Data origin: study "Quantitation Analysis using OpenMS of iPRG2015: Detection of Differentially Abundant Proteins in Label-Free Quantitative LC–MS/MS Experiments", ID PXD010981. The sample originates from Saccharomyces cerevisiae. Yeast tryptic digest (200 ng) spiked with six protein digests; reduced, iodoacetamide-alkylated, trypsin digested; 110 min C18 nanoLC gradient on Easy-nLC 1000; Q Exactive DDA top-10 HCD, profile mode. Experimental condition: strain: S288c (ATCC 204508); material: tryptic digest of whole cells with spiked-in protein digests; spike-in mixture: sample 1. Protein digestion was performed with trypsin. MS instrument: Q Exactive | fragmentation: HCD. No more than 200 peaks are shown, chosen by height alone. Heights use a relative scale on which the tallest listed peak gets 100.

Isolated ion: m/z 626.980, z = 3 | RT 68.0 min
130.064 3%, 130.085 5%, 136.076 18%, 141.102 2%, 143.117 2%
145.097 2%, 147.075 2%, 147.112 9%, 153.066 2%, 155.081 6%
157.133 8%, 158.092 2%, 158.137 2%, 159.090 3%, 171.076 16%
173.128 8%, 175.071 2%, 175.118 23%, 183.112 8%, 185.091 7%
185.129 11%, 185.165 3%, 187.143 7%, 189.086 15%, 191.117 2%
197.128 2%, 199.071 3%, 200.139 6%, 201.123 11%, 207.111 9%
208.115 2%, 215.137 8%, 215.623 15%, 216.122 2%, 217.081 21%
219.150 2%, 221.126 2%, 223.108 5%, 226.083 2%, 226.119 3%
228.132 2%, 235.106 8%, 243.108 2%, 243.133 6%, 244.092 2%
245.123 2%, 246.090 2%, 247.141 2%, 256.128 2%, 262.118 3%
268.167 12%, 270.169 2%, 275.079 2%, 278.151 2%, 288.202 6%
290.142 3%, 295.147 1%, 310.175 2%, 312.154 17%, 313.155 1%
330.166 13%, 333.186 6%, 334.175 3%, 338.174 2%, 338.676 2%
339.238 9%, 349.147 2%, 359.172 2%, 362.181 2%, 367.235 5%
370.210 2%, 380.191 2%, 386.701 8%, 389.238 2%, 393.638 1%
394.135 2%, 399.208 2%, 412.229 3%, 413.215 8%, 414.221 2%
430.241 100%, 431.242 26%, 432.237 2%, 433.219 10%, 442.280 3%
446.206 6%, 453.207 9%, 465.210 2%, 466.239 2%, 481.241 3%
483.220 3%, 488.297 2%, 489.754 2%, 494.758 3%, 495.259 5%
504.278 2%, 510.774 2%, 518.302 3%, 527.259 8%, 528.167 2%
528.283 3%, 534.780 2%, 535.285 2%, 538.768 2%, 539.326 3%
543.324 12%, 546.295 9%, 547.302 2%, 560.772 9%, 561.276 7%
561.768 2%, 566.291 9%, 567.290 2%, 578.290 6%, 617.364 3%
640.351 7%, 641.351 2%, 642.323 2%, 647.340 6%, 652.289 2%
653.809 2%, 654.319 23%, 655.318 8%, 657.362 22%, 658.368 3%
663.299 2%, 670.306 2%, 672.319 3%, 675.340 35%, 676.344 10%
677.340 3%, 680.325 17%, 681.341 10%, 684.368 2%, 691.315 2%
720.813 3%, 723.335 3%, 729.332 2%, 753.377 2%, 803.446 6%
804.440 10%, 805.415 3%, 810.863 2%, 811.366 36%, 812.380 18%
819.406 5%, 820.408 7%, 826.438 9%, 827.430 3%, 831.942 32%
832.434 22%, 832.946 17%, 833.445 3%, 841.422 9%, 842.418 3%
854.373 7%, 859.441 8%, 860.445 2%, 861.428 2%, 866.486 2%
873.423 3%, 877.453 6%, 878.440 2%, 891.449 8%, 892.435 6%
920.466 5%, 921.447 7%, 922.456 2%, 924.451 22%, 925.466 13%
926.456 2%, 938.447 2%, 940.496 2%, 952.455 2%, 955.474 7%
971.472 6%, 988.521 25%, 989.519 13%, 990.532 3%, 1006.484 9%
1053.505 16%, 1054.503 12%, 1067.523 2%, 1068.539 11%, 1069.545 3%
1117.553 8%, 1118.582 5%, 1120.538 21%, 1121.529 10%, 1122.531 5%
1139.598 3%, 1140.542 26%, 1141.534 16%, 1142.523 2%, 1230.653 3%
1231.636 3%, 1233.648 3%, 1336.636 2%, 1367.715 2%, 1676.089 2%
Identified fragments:
- y1 +R, 175.118
- y3 +AS, 333.186
- y4 +P, 430.241
- y4^2+, 215.623
- y5 +I, 543.324
- y6 +N, 657.362
- y7 +F, 804.440
- y8 +S, 891.449
- y9 +P, 988.521
- y9^2+, 494.758
- y10 +E, 1117.553
- y11 +L, 1230.653
- y12 +H, 1367.715
- y15^2+ +PPT, 831.942
- b2 +TD, 217.081
- b8^2+, 446.206
- b12, 1336.636
- y1-NH3, 158.092
- y2-NH3, 245.123
- y4-H2O, 412.229
- y4-NH3, 413.215
- y4-NH3^2+, 207.111
- y6-NH3, 640.351
- y9-NH3, 971.472
- y12-H2O^2+, 675.340
- b2-H2O, 199.071
- b8-H2O, 873.423
- a2, 189.086
- int(PAS), 256.128
- int(SFN), 349.147
- int(HLE-H2O), 362.181
- int(HLE), 380.191
- int(PPTH), 433.219
- int(THLE), 481.241
- int(PTHLE), 578.290
- y4^2+ isotope, 216.122
- y4-NH3 isotope, 414.221
- y4 isotope, 431.242
- y6-NH3 isotope, 641.351
- y6 isotope, 658.368
- y9 isotope, 989.519
Candidate: TDPPTHLEPSFNIPASR
Probability correct: 99%
Modified residues: none | Theoretical neutral mass: 1877.9272 Da | Explained intensity: 34% | Cleavages seen: 12 of 16 | Protein: Protein MLP1 (MLP1, Q02455) | Location: 1752-1768 | Species: Saccharomyces cerevisiae | Observed mass: 1877.918 Da | Order not shown by the fragments: T1-D2, P3-T5, A15-S16